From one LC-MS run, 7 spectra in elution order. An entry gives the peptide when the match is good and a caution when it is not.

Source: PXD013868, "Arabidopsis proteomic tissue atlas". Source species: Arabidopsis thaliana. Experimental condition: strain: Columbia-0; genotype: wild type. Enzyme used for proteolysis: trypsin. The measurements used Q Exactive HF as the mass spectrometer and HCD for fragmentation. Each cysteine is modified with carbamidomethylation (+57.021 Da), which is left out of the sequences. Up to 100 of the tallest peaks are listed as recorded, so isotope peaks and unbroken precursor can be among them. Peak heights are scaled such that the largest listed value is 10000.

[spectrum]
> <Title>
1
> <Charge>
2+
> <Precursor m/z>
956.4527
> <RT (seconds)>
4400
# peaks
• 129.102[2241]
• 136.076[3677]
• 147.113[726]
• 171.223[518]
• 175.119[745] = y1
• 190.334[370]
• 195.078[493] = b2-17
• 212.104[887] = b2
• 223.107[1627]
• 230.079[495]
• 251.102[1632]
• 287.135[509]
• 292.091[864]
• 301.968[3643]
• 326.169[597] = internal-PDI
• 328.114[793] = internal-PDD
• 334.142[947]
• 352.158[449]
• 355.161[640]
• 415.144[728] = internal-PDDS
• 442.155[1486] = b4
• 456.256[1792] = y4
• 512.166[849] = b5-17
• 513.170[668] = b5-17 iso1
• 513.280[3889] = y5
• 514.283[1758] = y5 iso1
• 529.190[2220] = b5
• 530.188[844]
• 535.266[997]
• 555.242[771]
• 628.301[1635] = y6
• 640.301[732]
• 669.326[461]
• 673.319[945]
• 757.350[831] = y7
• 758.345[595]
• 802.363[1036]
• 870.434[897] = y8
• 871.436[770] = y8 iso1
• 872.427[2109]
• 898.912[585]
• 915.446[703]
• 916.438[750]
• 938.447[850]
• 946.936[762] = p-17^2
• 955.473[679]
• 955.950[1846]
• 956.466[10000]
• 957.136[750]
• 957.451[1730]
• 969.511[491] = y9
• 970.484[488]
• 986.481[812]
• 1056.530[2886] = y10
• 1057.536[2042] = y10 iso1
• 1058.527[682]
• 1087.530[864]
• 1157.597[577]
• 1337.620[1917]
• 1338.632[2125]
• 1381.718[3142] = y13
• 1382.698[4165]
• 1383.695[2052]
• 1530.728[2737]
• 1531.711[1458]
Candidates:
- NPDDSPDISVLEDGPPSR selected as M+2	99%
Elemental formula: C79H124N22O33; Matched intensity: 33%; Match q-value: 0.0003; Stretches of unproven order: N1-P2, P6-I8, P15-S17

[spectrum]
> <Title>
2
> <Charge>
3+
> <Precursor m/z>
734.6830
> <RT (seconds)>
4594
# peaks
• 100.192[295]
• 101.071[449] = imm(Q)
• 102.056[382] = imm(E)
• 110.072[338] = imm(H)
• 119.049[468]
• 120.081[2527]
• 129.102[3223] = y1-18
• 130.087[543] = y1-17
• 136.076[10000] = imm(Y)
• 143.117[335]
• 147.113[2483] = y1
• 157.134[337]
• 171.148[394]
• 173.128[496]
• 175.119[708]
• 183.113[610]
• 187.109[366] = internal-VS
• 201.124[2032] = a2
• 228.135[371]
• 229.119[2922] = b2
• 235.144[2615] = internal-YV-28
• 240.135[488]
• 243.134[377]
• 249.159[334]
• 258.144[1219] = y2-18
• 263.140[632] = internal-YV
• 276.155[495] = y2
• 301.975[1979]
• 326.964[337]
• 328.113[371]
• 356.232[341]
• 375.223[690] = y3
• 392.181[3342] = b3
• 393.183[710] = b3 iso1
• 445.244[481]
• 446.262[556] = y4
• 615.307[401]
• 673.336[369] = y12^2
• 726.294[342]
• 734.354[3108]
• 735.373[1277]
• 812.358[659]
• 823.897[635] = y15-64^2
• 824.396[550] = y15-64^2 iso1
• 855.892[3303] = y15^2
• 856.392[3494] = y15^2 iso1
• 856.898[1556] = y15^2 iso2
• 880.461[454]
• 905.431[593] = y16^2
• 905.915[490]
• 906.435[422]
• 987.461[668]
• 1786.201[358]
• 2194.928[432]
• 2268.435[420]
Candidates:
- LDYVSM(ox)MAQEHAYSLAVEK selected as M+1	55%
- LDYVSMM(ox)AQEHAYSLAVEK selected as M+1	45%

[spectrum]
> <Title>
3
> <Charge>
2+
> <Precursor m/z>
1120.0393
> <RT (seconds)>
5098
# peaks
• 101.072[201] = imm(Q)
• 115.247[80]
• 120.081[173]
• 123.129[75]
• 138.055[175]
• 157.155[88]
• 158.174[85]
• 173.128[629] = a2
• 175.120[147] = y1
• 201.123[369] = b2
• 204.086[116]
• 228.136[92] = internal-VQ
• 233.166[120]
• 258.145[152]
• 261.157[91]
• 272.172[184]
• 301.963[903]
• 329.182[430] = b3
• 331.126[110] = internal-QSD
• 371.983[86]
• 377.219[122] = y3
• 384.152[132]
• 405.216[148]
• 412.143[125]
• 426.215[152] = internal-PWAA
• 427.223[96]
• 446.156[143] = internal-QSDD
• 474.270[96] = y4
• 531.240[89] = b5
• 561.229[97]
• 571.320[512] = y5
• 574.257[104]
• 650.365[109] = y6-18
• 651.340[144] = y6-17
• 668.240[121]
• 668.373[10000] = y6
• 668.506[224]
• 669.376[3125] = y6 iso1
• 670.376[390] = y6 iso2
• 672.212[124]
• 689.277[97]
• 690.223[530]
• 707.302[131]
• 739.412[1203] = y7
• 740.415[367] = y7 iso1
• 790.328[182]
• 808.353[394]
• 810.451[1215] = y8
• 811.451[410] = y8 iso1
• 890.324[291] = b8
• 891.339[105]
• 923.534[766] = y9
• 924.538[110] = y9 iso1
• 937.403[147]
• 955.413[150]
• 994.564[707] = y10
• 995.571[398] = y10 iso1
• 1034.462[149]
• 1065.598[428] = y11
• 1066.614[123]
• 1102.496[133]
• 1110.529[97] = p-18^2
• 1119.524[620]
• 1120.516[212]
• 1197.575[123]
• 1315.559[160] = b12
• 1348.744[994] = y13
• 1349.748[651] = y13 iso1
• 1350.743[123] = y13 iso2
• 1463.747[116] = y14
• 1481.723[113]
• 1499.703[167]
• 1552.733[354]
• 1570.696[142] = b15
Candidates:
- TVQSDDEDPWAAIAAPPPTTR selected as M+1	99%
Elemental formula: C97H148N26O35; Matched intensity: 78%; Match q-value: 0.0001; Stretches of unproven order: T1-V2, S4-D5, D6-E7, P9-W10

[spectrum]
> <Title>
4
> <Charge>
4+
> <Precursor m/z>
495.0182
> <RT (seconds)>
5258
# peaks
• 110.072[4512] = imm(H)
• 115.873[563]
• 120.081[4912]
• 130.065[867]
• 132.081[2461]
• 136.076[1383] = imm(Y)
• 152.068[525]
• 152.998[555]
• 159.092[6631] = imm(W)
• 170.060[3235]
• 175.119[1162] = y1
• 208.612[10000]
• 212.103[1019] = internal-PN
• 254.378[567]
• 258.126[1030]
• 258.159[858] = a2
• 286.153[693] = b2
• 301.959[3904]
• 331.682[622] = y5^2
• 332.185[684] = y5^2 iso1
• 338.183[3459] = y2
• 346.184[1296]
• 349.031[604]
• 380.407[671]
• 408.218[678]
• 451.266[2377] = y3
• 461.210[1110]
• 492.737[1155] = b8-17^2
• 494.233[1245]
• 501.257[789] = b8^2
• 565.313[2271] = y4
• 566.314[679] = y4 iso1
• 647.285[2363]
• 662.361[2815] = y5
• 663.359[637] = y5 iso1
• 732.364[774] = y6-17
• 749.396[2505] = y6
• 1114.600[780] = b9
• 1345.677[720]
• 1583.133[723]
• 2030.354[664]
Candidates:
- WVDNHLVHLLSPNIYR selected as M+1	98%
Elemental formula: C92H138N26O23; Matched intensity: 48%; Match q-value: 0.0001; Stretches of unproven order: W1-V2, D3-H8

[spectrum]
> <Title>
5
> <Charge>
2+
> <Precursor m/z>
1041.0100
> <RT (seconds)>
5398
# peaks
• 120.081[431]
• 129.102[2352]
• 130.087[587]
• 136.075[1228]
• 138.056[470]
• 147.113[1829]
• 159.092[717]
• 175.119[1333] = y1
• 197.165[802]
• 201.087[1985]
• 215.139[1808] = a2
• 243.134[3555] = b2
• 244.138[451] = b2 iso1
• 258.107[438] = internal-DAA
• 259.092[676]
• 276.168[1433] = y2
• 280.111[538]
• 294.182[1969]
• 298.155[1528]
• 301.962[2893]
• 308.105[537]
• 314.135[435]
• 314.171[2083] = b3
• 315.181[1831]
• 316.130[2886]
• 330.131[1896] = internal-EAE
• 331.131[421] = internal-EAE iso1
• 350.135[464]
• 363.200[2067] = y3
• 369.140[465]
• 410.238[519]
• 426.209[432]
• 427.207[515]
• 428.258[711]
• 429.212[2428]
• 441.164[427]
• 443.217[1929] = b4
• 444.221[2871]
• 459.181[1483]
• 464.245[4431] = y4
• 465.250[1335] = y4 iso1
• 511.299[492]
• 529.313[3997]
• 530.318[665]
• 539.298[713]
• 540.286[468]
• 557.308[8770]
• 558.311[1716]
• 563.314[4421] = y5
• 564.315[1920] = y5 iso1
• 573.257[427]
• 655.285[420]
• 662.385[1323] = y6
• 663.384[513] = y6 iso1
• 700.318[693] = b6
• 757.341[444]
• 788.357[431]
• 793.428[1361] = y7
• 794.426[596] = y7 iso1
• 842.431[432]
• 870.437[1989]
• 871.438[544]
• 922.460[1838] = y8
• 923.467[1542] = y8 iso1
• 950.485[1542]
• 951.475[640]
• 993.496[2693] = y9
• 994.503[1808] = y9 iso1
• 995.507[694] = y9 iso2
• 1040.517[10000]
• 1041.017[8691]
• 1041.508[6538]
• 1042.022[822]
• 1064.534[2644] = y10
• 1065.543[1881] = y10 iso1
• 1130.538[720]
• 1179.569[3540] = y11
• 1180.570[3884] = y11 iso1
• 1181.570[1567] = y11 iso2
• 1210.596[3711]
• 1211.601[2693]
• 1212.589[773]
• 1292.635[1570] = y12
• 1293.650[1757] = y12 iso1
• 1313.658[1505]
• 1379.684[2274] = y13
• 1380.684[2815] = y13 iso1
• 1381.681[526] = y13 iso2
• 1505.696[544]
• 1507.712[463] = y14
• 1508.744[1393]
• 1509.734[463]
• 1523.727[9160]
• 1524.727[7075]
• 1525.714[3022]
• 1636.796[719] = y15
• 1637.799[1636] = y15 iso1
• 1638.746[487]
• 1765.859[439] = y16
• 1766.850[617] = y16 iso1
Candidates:
- IEAEEQSLDAAEMVVTSTR selected as M+2	99%
Elemental formula: C85H143N23O35S; Matched intensity: 37%; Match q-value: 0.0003; Stretches of unproven order: I1-E2

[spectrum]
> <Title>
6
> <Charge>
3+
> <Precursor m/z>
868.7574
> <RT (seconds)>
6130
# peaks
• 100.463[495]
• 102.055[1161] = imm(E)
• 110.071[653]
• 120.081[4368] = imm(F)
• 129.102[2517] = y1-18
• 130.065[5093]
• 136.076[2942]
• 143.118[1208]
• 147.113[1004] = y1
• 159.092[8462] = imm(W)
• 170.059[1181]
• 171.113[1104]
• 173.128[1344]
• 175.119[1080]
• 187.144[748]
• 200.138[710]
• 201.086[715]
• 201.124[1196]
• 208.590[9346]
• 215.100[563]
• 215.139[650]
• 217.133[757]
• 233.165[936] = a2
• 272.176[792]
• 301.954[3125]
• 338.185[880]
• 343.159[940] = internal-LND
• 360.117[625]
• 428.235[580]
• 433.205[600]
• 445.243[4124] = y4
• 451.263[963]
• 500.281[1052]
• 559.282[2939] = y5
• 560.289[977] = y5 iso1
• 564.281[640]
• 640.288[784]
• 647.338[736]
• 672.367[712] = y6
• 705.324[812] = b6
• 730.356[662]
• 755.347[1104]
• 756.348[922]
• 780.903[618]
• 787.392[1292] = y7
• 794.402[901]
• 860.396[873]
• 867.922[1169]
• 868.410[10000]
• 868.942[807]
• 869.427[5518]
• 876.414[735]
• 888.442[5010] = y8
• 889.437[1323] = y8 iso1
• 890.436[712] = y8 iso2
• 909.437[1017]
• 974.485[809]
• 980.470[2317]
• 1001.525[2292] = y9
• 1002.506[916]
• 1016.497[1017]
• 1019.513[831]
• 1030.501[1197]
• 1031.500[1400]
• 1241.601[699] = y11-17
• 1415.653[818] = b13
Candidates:
- LFNSENPAELNDAWLTDINPNSK selected as M+2	90%
Elemental formula: C114H172N30O40; Matched intensity: 36%; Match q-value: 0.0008; Stretches of unproven order: L1-N6, P7-A13, P20-S22

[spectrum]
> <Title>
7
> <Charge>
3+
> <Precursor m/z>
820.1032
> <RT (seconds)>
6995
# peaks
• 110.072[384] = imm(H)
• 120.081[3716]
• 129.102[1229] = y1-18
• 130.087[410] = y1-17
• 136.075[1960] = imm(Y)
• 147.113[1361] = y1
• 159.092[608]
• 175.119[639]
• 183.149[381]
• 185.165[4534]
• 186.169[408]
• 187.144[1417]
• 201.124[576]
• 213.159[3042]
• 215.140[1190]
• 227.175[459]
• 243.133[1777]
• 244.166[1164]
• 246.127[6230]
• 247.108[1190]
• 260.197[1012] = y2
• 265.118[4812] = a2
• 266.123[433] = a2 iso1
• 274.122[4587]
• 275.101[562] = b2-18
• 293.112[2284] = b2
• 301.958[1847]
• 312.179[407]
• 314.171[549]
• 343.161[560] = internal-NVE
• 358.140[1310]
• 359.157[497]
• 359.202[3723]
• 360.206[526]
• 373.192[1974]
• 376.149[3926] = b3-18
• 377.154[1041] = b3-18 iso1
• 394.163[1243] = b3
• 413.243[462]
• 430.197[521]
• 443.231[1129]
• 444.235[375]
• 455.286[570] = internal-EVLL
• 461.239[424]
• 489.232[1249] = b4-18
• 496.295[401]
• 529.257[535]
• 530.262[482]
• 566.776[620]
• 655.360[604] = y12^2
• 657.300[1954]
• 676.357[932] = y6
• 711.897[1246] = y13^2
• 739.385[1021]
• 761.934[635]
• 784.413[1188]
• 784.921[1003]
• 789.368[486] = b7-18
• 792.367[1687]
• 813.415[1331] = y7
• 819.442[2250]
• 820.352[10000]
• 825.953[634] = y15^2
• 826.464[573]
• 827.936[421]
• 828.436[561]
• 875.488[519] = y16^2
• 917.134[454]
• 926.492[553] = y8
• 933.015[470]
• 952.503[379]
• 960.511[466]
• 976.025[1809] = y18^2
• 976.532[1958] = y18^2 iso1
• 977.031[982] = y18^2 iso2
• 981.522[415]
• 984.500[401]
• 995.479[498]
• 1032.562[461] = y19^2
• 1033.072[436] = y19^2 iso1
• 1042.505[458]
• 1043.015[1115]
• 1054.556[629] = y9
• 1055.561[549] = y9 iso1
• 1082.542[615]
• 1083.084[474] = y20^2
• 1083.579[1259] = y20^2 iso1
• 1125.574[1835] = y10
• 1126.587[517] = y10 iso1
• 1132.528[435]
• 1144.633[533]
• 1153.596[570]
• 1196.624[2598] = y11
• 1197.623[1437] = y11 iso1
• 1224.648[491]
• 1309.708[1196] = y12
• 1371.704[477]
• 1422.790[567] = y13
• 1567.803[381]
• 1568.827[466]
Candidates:
- EYTLSNVEVLLAAQLHAESELK selected as M+1	99%
Elemental formula: C109H177N27O37; Matched intensity: 37%; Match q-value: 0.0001; Stretches of unproven order: E1-Y2, S5-N6, E8-V9, A17-E20